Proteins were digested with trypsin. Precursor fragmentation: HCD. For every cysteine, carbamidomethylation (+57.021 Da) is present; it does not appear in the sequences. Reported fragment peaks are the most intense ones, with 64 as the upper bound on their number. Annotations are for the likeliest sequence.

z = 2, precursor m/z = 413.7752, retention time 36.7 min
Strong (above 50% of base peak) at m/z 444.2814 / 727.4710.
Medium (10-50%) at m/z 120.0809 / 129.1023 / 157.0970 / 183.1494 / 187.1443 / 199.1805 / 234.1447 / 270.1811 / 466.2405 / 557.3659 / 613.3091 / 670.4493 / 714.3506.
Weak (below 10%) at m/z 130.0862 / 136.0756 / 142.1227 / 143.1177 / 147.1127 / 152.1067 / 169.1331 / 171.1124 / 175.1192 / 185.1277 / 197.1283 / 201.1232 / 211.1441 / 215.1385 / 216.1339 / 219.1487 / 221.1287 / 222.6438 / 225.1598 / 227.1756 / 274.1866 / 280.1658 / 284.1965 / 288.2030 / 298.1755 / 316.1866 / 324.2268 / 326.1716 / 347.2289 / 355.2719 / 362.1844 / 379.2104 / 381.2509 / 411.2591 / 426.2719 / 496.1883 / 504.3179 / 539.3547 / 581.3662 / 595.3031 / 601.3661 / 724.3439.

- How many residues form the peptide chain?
  Its length is 8 residues.

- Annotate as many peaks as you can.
  147.1127 (y1 +K); 234.1447 (y2 +S); 347.2289 (y3 +I); 444.2814 (y4 +P); 222.6438 (y4++); 557.3659 (y5 +L); 670.4493 (y6 +L); 727.4710 (y7 +G); 157.0970 (b2 +VG); 270.1811 (b3 +L); 130.0862 (y1-NH3); 216.1339 (y2-H2O); 426.2719 (y4-H2O); 539.3547 (y5-H2O); 129.1023 (a2); 143.1177 (GL-CO internal); 171.1124 (GL internal); 183.1494 (LP-CO internal); 199.1805 (LL-CO internal); 201.1232 (IS internal); 211.1441 (LP internal); 227.1756 (LL internal); 280.1658 (PIS-H2O internal); 284.1965 (GLL internal); 298.1755 (PIS internal); 324.2268 (LLP internal); 381.2509 (GLLP internal); 411.2591 (LPIS internal)

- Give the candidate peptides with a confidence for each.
  * VGLLPISK, 0.99

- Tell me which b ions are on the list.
  b2 and b3.